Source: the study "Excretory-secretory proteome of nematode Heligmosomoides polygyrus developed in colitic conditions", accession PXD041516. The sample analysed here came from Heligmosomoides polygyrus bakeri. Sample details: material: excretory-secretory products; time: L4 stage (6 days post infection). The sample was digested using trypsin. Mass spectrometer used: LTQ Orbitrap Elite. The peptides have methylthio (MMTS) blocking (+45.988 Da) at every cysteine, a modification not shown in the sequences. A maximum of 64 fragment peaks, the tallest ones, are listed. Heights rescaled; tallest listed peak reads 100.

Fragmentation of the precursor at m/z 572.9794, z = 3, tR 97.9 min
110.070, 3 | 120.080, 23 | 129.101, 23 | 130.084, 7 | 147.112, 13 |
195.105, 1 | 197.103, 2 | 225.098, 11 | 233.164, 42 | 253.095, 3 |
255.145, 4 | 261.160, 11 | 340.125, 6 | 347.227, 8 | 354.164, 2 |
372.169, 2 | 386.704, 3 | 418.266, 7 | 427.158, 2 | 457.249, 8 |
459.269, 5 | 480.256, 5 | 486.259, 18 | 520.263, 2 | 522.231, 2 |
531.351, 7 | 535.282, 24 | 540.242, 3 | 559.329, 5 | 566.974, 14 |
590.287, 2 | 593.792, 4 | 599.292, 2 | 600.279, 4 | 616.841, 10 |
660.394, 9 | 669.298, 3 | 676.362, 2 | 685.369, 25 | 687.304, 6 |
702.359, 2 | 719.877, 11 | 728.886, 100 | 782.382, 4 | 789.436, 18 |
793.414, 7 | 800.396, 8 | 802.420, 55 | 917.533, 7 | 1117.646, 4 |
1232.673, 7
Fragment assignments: 147.112: y1, 347.227: y3, 418.266: y4, 531.351: y5, 660.394: y6, 789.436: y7, 917.533: y8, 459.269: y8^2, 1117.646: y10, 559.329: y10^2, 1232.673: y11, 616.841: y11^2, 685.369: y12^2, 457.249: y12^3, 728.886: y13^2, 486.259: y13^3, 802.420: y14^2, 535.282: y14^3, 261.160: b2, 600.279: b5, 687.304: b6, 800.396: b7, 593.792: b10^2, 129.101: y1-18, 130.084: y1-17, 676.362: y12-18^2, 719.877: y13-18^2, 793.414: y14-18^2, 669.298: b6-18, 782.382: b7-18, 520.263: b9-18^2, 233.164: a2, 566.974: precursor-18^3, 197.103: internal SH-28, 225.098: internal SH, 253.095: internal HD, 340.125: internal SHD, 372.169: internal FSH, 427.158: internal SHDS, 110.070: imm H, 120.080: imm F
Match: LFSHDSLKEELASLK [fair]; LFSHDSLKEELASIK [speculative]
These differ only by I and L, which have the same mass.
Observed mass: 1715.916 Da